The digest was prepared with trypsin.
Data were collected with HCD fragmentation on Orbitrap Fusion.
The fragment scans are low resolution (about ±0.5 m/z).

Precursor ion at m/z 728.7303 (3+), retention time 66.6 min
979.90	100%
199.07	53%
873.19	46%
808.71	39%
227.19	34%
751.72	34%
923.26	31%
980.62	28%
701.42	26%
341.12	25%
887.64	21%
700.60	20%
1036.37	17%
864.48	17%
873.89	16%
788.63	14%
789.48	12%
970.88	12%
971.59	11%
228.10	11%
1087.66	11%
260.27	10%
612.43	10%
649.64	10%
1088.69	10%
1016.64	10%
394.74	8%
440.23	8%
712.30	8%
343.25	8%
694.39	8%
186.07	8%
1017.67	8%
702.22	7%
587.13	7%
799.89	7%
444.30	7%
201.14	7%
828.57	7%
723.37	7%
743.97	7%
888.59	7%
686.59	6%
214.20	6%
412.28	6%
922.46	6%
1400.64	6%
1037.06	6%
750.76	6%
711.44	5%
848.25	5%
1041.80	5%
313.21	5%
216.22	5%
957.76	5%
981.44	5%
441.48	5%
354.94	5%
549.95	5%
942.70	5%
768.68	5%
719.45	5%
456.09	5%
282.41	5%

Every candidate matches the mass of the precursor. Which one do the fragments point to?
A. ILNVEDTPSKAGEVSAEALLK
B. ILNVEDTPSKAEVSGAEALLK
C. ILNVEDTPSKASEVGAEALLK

B = ILNVEDTPSKAEVSGAEALLK. The b and y ions that match come to 14 for A, 19 for B and 15 for C.

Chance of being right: 99%
Peak assignments: 199.07 = a2, 227.19 = b2, 260.27 = y2, 313.21 = a3, 341.12 = b3, 394.74 = y8++, 440.23 = b4, 649.64 = b12++, 700.60 = y14++, 701.42 = y7, 702.22 = y7 13C, 788.63 = y8, 808.71 = y16++, 873.19 = y17++, 887.64 = y9, 888.59 = y9 13C, 922.46 = y18++, 970.88 = y19-H2O++ or y19-NH3++, 979.90 = y19++, 1016.64 = y10, 1017.67 = y10 13C, 1036.37 = y20++, 1087.66 = y11